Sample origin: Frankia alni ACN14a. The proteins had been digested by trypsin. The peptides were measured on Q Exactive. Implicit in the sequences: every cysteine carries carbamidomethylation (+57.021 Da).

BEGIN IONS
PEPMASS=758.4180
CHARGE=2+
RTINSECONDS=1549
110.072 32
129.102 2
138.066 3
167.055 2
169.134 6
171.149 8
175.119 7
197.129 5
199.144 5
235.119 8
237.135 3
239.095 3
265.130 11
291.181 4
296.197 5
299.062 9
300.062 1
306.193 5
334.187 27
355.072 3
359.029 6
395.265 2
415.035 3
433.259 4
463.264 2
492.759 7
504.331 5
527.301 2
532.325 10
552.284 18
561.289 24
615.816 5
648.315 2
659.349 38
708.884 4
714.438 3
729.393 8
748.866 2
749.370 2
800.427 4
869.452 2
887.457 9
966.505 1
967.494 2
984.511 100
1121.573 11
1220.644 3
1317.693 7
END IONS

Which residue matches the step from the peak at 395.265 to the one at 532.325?
The residue matching the gap of 137.060 is histidine (H), residue mass 137.059.

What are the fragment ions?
{"110.072": "imm H", "169.134": "int VP-CO", "171.149": "a2+", "175.119": "y1+", "197.129": "int VP", "199.144": "b2+", "235.119": "int HP", "237.135": "int VH", "296.197": "b3+", "334.187": "int PVH", "395.265": "b4+", "433.259": "int VPVH", "492.759": "y10++", "504.331": "a5+", "532.325": "b5+", "552.284": "y11-H2O++", "561.289": "y11++", "659.349": "y13++", "708.884": "y14++", "729.393": "y7+", "800.427": "y8+", "869.452": "y9-H2O+", "887.457": "y9+", "966.505": "y10-H2O+", "967.494": "y10-NH3+", "984.511": "y10+", "1121.573": "y11+", "1220.644": "y12+", "1317.693": "y13+"}

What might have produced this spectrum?
VVPVHPSAPTVAGER
ID confidence: near certain

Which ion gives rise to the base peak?
The ion y10+ accounts for m/z 984.511: the last 10 residues (PSAPTVAGER), charge 1+.